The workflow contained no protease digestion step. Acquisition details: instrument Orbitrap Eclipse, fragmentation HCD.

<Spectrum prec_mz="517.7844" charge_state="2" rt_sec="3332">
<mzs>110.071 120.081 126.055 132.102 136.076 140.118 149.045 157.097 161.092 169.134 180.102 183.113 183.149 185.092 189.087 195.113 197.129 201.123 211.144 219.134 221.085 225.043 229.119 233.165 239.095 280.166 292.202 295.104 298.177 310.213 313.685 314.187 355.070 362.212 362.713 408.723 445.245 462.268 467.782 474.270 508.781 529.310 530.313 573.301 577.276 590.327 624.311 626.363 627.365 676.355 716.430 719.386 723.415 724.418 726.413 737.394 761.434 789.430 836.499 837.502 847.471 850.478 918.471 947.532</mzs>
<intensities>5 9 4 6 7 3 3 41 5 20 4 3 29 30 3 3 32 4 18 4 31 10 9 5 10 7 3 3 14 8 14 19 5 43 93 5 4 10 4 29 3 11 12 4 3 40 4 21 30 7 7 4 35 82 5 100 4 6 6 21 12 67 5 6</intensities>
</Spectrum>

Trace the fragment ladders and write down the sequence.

The precursor appears at m/z 517.7844 with charge 2+; its neutral mass is 1033.554 Da.

y ions in order from the C-terminus, measured from water plus a proton (19.018):
y1 132.102: +113.084 = L/I
y2 219.134: +87.032 = S
y4 462.268: +243.134 = a gap (could be D + K, or R + S, in either order)
y5 590.327: +128.059 = Q
y6 737.394: +147.067 = F
y7 850.478: +113.084 = L/I
y8 947.532: +97.054 = P
Taking the last y ion from MH+ leaves 87.03 = S

b series, reading in from the N-terminus, initial value a proton (1.007):
b2 185.092: +184.085 = a gap (could be P + S, in either order)
b3 298.177: +113.085 = L/I
b4 445.245: +147.068 = F
b5 573.301: +128.056 = Q

Sequence with mass gaps: SPLFQ<243.134>SL. Read L as L or I.

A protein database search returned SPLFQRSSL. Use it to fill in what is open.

243.134: RS, 243.133 by calculation
The whole peptide comes to 1033.556 Da, against 1033.554 measured.

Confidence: 99%
Peak identities: 132.10 [y1]; 219.13 [y2]; 462.27 [y4]; 590.33 [y5]; 737.39 [y6]; 850.48 [y7]; 947.53 [y8]; 474.27 [y8(2+)]; 185.09 [b2]; 298.18 [b3]; 445.25 [b4]; 573.30 [b5]; 408.72 [b7(2+)]; 201.12 [y2-H2O]; 719.39 [y6-H2O]; 280.17 [b3-H2O]; 157.10 [a2]; 508.78 [precursor-H2O(2+)]; 120.08 [imm F]
Apparently also in the isolation window: TSMTRVIEV/2 at m/z 518.28, with 189.09 [b2]; 577.28 [b5]; 716.43 [y6]; 789.43 [b7]; 847.47 [y7]; 918.47 [b8]